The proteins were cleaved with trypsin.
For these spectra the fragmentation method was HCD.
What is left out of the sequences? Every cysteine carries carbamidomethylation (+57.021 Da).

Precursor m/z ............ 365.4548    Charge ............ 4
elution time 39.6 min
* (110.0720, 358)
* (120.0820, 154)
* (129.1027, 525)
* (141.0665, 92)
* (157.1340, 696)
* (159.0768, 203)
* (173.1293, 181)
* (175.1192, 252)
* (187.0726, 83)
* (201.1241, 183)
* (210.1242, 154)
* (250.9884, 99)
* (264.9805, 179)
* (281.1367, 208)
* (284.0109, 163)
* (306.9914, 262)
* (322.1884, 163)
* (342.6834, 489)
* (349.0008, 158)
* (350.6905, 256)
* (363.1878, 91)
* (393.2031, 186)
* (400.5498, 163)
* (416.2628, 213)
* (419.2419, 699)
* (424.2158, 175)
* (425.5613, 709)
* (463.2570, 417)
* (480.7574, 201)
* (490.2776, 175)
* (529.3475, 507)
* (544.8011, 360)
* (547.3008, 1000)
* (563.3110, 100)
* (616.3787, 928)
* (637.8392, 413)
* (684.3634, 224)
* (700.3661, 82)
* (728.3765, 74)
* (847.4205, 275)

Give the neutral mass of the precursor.
In daltons, 1457.790, from (m/z − 1.00728) × 4.

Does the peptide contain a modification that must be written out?
None to report.

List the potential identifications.
ALGEKLYHGAPFR
How sure: firm, 99%
Other contenders: none

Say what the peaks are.
immonium H 110.0720; immonium F 120.0820; a2 157.1340; internal-GE-28 159.0768; y1 175.1192; internal-GE 187.0726; y3^2 210.1242; y2 322.1884; y6^2 342.6834; y3 419.2419; y7^2 424.2158; y11^3 425.5613; y12^3 463.2570; y8^2 480.7574; y4 490.2776; y9^2 544.8011; y5 547.3008; y11^2 637.8392; y6 684.3634; y7 847.4205

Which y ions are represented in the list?
y1, y2, y3, y4, y5, y6, y7, y8, y9, y11 and y12.